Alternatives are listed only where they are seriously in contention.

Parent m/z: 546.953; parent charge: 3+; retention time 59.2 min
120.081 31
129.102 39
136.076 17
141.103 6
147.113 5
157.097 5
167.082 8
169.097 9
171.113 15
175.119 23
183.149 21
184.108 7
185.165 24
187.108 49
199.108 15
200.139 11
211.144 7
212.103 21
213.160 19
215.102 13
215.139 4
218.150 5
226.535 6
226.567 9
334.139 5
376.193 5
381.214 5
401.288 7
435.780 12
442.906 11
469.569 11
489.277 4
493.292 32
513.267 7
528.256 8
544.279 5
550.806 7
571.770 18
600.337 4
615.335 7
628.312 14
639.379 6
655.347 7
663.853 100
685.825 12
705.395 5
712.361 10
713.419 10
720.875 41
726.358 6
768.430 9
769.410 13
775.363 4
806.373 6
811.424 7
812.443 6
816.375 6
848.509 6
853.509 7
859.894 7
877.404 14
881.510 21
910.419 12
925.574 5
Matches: {"TPNPEDDRALELLR": "confident, 99%"}
Bonds covered: 8 of 13
From protein: Phosphomannomutase (Ferpe_0261, H9UA64)
Residues: 215-228
Protein's organism: Fervidobacterium pennivorans
Ion assignments:
- 663.853: y(11) 2+
- 720.875: y(12) 2+
- 493.292: y(8) 2+
- 175.119: y(1)
- 171.113: a(2)
- 199.108: b(2)
- 435.780: y(7) 2+
- 442.906: y(11) 3+
- 712.361: y(12)-NH3 2+
- 513.267: y(13) 3+
- 550.806: y(9) 2+
- 655.347: y(11)-NH3 2+
- 401.288: y(3)
Another precursor seems to contribute: DVAFDYYAK, 2+, precursor 546.26. Ions: y(1) 147.113, b(2) 215.102, y(2) 218.150, y(3) 381.214, y(4) 544.279, y(6) 806.373, y(7) 877.404

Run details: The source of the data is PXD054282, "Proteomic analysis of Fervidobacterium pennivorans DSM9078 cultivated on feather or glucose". This one is from Fervidobacterium pennivorans DSM 9078. Experimental condition: strain: DSM 9078; genome: CP003260. The enzyme used for digestion was trypsin. Instrument = Orbitrap Exploris 480.